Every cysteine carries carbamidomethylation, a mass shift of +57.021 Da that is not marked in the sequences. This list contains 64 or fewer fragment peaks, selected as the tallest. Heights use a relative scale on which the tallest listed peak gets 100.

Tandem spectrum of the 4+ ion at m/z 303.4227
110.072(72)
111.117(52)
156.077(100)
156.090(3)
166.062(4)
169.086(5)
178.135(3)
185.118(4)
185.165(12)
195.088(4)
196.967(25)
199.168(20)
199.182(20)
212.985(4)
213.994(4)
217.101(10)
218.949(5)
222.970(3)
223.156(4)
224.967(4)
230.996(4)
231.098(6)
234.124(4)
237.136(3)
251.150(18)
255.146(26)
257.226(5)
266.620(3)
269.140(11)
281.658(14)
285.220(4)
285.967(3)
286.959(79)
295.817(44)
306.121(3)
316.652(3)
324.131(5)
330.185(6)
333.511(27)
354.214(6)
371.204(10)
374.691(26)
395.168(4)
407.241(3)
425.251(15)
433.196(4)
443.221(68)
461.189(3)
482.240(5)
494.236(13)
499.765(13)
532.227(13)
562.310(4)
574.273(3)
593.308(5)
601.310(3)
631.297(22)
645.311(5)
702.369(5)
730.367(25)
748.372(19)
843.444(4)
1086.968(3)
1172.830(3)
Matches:
#1 VILHGEHAVVH	99%
Modified residues: none; Molecular formula: C55H87N17O14; Theoretical neutral mass: 1209.6618 Da; Precursor mass error: -0.1 ppm; Matched intensity: 58%; Protein match: Mevalonate kinase (MVK, Q03426); Position in protein: 14-24; Stretches of unproven order: G5-E6
Labelled peaks:
156.077	y1
255.146	y2
354.214	y3
425.251	y4
562.310	y5
281.658	y5(2+)
748.372	y7
374.691	y7(2+)
443.221	y8(2+)
295.817	y8(3+)
499.765	y9(2+)
333.511	y9(3+)
371.204	y10(3+)
237.136	y2-18
407.241	y4-18
730.367	y7-18
185.165	a2
195.088	int HG
223.156	int LH-28
251.150	int LH
306.121	int HGE-18
324.131	int HGE
395.168	int GEHA
461.189	int HGEH
110.072	imm H

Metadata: Sample from Homo sapiens. MS2 fragmentation method: HCD.